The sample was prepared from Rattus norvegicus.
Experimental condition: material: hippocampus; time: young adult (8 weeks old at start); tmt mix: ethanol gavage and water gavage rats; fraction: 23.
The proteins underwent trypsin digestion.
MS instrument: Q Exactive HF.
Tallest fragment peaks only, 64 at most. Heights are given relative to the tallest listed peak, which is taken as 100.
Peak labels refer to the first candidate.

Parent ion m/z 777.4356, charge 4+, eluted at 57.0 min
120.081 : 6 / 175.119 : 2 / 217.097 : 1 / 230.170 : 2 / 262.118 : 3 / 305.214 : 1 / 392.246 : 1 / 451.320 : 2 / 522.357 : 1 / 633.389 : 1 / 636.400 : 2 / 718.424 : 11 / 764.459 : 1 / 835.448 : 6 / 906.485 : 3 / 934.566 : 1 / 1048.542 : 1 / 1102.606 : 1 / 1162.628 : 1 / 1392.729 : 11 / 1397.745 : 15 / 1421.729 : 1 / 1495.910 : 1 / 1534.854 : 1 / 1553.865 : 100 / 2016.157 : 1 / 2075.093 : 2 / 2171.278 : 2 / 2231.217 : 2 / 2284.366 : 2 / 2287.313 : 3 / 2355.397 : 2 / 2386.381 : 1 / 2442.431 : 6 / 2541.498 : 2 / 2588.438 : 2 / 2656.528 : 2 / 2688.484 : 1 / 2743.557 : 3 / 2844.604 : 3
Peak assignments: 120.081 (immonium F) | 262.118 (b2) | 305.214 (whole tag) | 451.320 (y1) | 522.357 (y2) | 636.400 (y3) | 764.459 (y4) | 934.566 (y6) | 1495.910 (y8) | 1553.865 (parent(2+))
Leading candidate: FNTSDVSAIEK(+304.21)DK(+304.21)EGIQNAK(+304.21) 90%
Mods: a TMTpro tag on K11, a TMTpro tag on K13 and a TMTpro tag on K20
Precursor error: +0.2 ppm
Taxon: Rattus norvegicus
Measured neutral mass: 3105.713 Da
Residues whose order the peaks leave open: F1-N2, T3-D12, K13-E14, G15-I16